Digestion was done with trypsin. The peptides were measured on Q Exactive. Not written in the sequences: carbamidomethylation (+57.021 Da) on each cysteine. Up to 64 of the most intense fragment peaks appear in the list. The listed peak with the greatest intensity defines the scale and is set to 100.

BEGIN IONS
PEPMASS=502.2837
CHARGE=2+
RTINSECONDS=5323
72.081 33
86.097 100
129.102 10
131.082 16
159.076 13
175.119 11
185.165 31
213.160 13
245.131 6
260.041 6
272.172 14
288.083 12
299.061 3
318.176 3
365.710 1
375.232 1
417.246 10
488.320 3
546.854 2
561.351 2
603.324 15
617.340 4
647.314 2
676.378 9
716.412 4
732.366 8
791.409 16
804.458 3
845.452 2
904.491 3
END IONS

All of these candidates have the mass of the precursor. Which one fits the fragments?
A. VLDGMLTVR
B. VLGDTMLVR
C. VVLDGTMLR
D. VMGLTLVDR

The answer is A. A count of matched b and y ions gives 7 for A, 4 for B, 2 for C and 2 for D.

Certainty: 0.99
Fragment ions: 175.119 y1, 375.232 y3, 488.320 y4, 676.378 y6, 791.409 y7, 904.491 y8, 213.160 b2, 185.165 a2, 245.131 internal ML, 72.081 imm. V, 86.097 imm. L/I
Further peaks fit a co-eluting peptide: SALDLWNGK (2+, m/z 502.26): 159.076 b2, 318.176 y3, 617.340 y5, 732.366 y6, 845.452 y7